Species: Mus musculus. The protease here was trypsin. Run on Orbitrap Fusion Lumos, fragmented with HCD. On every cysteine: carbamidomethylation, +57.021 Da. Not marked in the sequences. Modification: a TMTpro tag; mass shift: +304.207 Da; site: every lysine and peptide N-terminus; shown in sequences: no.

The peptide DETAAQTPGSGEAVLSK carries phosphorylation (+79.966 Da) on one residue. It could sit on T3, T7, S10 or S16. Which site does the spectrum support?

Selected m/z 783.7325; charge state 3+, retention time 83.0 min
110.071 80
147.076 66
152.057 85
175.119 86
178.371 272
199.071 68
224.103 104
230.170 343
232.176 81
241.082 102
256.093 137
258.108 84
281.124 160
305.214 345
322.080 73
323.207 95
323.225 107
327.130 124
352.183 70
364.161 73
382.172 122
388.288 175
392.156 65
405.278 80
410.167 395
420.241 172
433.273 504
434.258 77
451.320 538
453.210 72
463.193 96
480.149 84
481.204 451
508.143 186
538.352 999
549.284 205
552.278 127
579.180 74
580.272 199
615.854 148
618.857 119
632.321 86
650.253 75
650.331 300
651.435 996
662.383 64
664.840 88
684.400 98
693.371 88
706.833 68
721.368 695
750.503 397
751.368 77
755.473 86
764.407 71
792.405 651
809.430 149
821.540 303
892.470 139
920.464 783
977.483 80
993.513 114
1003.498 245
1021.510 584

The site turns out to be S10: DETAAQTPGS[+79.9663]GEAVLSK. S10 fits y10++ at 664.840 and b7 at 1021.510; the alternative, T7, fails to. There is a fit between y2 at 538.352, y3 at 651.435 and y4 at 750.503 and S10, and none between y2 at 538.352, y3 at 651.435 and y4 at 750.503 and S16. For b4 at 721.368, b5 at 792.405 and b6 at 920.464, S10 gives a match and placement on T3 gives none.

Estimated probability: 0.99
Explained peaks:
m/z 258.11: int. GEA
m/z 305.21: intact tag
m/z 322.08: int. PGS[+79.9663]
m/z 420.24: b1
m/z 451.32: y1
m/z 508.14: int. PGS[+79.9663]GE
m/z 538.35: y2
m/z 549.28: b2
m/z 579.18: int. PGS[+79.9663]GEA
m/z 615.85: y10-H3PO4++
m/z 632.32: b3-H2O
m/z 650.33: b3
m/z 651.44: y3
m/z 664.84: y10++
m/z 693.37: a4
m/z 721.37: b4
m/z 750.50: y4
m/z 764.41: a5
m/z 792.41: b5
m/z 821.54: y5
m/z 892.47: a6
m/z 920.46: b6
m/z 993.51: a7
m/z 1003.50: b7-H2O
m/z 1021.51: b7